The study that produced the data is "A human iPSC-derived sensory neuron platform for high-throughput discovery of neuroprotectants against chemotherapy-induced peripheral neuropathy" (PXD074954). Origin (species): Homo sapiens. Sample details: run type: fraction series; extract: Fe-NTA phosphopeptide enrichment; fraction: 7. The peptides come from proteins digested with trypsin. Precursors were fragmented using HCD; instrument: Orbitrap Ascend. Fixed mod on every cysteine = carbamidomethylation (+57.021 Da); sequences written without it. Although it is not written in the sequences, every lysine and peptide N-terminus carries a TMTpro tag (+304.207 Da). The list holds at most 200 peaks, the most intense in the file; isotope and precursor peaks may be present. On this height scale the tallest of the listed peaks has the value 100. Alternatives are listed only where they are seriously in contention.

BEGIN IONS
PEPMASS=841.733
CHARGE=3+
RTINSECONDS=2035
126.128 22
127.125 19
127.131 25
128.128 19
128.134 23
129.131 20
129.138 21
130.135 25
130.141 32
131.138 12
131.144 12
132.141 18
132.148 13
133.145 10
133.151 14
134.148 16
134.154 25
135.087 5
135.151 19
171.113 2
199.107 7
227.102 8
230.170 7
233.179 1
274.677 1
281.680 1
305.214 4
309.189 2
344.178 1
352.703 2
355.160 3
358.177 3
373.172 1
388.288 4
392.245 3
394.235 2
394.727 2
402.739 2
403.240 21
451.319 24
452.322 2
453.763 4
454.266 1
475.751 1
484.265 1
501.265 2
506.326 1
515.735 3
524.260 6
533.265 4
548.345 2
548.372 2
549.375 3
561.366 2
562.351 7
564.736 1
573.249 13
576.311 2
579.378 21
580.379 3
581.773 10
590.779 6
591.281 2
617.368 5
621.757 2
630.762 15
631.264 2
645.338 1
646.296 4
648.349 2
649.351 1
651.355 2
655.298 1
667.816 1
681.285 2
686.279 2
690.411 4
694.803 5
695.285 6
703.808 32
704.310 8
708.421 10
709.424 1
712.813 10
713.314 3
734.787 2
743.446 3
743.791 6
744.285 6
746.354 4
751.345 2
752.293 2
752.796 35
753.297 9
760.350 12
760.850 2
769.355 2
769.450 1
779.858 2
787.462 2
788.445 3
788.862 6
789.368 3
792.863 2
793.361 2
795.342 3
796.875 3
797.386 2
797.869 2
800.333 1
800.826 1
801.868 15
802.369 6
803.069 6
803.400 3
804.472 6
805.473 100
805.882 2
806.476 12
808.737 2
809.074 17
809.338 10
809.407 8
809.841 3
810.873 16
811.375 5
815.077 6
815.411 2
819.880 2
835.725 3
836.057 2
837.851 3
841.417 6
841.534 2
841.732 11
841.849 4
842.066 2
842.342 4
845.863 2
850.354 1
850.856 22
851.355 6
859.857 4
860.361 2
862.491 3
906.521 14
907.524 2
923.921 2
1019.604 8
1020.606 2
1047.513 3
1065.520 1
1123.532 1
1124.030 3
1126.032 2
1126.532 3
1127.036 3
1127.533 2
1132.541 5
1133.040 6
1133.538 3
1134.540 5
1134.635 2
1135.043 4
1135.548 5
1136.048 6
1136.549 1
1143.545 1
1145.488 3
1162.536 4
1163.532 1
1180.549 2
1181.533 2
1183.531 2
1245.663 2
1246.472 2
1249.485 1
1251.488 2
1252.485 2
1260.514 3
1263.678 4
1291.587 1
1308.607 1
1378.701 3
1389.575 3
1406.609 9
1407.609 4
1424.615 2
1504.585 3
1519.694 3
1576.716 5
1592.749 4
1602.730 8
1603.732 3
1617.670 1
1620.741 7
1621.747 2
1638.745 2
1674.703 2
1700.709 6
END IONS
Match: SRS[Phospho]SNNDDEDLTPEQK
Match confidence: very likely, 90%
Could also be: S[Phospho]RSSNNDDEDLTPEQK - long shot, 5%
The site of the modification is ambiguous.
Modified residues: phosphorylation on S3 | Matched intensity: 77% | Bond coverage: 13 of 15 | Observed mass: 2522.177 Da | Order not fixed by the main ion series: S4-N6
What each peak is for the leading candidate:
451.319: y1
579.378: y2
708.421: y3
805.473: y4
403.240: y4++
906.521: y5
453.763: y5++
1019.604: y6
1134.635: y7
1263.678: y8
1378.701: y9
392.245: b1
548.345: b2
274.677: b2++
358.177: b3++
515.735: b6++
1145.488: b7
573.249: b7++
1260.514: b8
630.762: b8++
695.285: b9++
1504.585: b10
752.796: b10++
1617.670: b11
809.338: b11++
859.857: b12++
561.366: y2-H2O
562.351: y2-NH3
281.680: y2-NH3++
690.411: y3-H2O
787.462: y4-H2O
788.445: y4-NH3
394.235: y4-H2O++
394.727: y4-NH3++
1245.663: y8-H2O
617.368: b3-H3PO4
309.189: b3-H3PO4++
352.703: b4-H3PO4++
1047.513: b7-H3PO4
524.260: b7-H3PO4++
564.736: b7-NH3++
1162.536: b8-H3PO4
581.773: b8-H3PO4++
621.757: b8-H2O++
1291.587: b9-H3PO4
646.296: b9-H3PO4++
686.279: b9-H2O++
1406.609: b10-H3PO4
703.808: b10-H3PO4++
743.791: b10-H2O++
744.285: b10-NH3++
1519.694: b11-H3PO4
760.350: b11-H3PO4++
800.333: b11-H2O++
1620.741: b12-H3PO4
1700.709: b12-H2O
810.873: b12-H3PO4++
850.856: b12-H2O++
923.921: b14-H3PO4++
809.074: parent-H3PO4+++
835.725: parent-H2O+++
841.732: parent+++
171.113: internal-TP-CO
199.107: internal-TP
227.102: internal-PE
355.160: internal-PEQ
305.214: tag ion
126.128: tag reporter
127.125: tag reporter
127.131: tag reporter
128.128: tag reporter
128.134: tag reporter
129.131: tag reporter
129.138: tag reporter
130.135: tag reporter
130.141: tag reporter
131.138: tag reporter
131.144: tag reporter
132.141: tag reporter
132.148: tag reporter
133.145: tag reporter
133.151: tag reporter
134.148: tag reporter
134.154: tag reporter
135.151: tag reporter
452.322: y1 iso1
454.266: y5++ iso1
580.379: y2 iso1
631.264: b8++ iso1
704.310: b10-H3PO4++ iso1
709.424: y3 iso1
753.297: b10++ iso1
760.850: b11-H3PO4++ iso1
806.476: y4 iso1
809.407: parent-H3PO4+++ iso1
809.841: b11++ iso1
811.375: b12-H3PO4++ iso1
836.057: parent-H2O+++ iso1
842.066: parent+++ iso1
851.355: b12-H2O++ iso1
860.361: b12++ iso1
907.524: y5 iso1
1020.606: y6 iso1
1163.532: b8-H3PO4 iso1
1407.609: b10-H3PO4 iso1
1621.747: b12-H3PO4 iso1